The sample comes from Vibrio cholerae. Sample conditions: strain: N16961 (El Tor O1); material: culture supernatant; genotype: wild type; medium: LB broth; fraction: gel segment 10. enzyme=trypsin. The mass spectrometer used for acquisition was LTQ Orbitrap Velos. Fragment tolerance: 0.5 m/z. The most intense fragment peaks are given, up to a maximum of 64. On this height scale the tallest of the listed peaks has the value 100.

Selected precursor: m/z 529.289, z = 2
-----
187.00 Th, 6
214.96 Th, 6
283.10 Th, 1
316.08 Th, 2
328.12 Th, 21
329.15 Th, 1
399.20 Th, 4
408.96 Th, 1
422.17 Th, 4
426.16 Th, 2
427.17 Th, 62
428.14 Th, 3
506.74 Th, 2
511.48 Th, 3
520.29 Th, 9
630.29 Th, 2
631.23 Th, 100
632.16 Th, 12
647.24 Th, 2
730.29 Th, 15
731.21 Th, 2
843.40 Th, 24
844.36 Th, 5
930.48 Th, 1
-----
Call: DVLVPGAAGMK
Est. probability: 0.90
Elemental formula: C46H80N12O14S | Matched intensity: 94% | Bond coverage: 3 of 10 | Precursor neutral mass: 1056.563 Da
Ion assignments:
  631.23 y7+
  730.29 y8+ +V
  843.40 y9+ +L
  422.17 y9++
  214.96 b2+ +DV
  328.12 b3+ +L
  427.17 b4+ +V
  187.00 a2+
  399.20 a4+
  520.29 precursor-H2O++
  428.14 b4+ isotope
  632.16 y7+ isotope
  731.21 y8+ isotope
  844.36 y9+ isotope